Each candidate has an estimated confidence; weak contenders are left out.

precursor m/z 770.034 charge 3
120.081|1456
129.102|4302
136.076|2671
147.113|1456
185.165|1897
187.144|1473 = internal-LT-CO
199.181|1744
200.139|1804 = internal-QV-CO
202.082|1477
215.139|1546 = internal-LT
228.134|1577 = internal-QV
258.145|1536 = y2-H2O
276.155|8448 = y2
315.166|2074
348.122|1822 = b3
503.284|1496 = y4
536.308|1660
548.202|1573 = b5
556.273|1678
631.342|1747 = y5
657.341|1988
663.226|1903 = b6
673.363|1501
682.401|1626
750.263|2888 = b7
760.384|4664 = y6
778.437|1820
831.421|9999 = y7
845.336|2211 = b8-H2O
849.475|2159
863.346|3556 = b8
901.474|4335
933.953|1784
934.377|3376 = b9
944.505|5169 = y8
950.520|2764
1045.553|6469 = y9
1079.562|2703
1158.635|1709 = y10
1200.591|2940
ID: AEM(ox)EADSLASELTLAEQQVKE
Confidence: high, 99%
Mods: oxidation on M3
Calculated mass: 2307.0788 Da
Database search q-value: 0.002
Protein match: Structural maintenance of chromosomes protein 4 (SMC4, Q12267)
Location: 896-916
Cleavage: one end was not made by the enzyme

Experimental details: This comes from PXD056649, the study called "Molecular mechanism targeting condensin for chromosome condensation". The analysed material came from Saccharomyces cerevisiae. Protease: trypsin. Data acquired on Orbitrap Fusion Lumos.